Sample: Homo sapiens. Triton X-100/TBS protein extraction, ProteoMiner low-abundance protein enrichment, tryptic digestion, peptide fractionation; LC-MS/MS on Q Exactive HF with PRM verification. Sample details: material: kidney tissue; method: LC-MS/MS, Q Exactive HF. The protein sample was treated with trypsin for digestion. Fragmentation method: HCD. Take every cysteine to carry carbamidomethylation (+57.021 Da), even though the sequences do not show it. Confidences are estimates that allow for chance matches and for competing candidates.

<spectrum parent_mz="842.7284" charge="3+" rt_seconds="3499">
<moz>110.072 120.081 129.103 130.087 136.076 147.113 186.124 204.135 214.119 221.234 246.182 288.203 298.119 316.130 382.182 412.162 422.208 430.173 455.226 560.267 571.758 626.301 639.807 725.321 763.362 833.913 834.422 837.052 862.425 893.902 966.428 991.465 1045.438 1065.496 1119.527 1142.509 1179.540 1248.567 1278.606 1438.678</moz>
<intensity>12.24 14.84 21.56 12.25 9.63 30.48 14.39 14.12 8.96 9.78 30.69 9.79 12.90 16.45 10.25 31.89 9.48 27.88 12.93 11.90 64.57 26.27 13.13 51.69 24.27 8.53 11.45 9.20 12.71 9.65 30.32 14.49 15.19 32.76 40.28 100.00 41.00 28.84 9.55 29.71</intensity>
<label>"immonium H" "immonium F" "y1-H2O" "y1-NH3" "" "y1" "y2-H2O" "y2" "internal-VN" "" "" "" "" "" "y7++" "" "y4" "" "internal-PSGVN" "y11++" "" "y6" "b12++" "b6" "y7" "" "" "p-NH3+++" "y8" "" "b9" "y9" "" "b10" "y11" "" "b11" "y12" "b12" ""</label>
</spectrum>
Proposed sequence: [Gln->pyro-Glu]-QDENRVPSGVNVEGAEVHGFSMGK
Probability: 99%
Molecular formula: C106H164N32O38S
Share of listed intensity explained: 57%
From protein: Prolyl 3-hydroxylase 2 (P3H2, Q8IVL5)
Residues: 406-429
Taxon: Homo sapiens
Precursor neutral mass: 2525.163 Da
Residues the ladder does not order: Q1-V6, P7-G9, G14-A15, G19-F20, S21-M22